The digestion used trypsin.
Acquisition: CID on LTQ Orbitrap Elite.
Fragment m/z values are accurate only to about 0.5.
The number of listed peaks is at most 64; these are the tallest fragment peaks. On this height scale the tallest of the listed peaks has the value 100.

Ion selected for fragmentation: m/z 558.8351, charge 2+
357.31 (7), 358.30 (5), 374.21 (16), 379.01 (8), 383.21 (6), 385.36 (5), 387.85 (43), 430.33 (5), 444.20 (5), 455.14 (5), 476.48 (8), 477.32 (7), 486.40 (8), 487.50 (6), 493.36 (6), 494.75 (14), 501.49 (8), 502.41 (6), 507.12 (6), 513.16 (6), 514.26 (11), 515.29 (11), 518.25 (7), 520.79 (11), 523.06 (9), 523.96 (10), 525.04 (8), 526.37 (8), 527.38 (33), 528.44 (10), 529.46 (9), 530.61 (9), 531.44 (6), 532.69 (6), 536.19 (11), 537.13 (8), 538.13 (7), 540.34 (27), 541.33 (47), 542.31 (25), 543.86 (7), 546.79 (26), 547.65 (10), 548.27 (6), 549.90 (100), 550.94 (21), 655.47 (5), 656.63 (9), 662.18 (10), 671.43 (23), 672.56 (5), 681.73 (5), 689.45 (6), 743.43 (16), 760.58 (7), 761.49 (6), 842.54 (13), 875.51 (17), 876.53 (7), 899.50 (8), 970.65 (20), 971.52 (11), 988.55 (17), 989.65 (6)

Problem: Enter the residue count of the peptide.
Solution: 10 residues in total.

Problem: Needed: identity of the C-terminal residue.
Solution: Lysine, i.e. K.

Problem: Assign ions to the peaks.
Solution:
ion	m/z
prec-H2O++	549.90
b5	541.33
y6-H2O	671.43
b9	970.65
y8	875.51
y9	988.55
b7	743.43
y3	374.21
y9++	494.75
b8	842.54
y7	760.58
y8 isotope	876.53
y6	689.45
y9 isotope	989.65
y6-H2O isotope	672.56

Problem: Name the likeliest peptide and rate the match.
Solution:
1. KLDAISDVKK	99%

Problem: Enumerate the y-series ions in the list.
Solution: y3, y6, y7, y8 and y9.

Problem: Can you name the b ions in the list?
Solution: b5, b7, b8 and b9.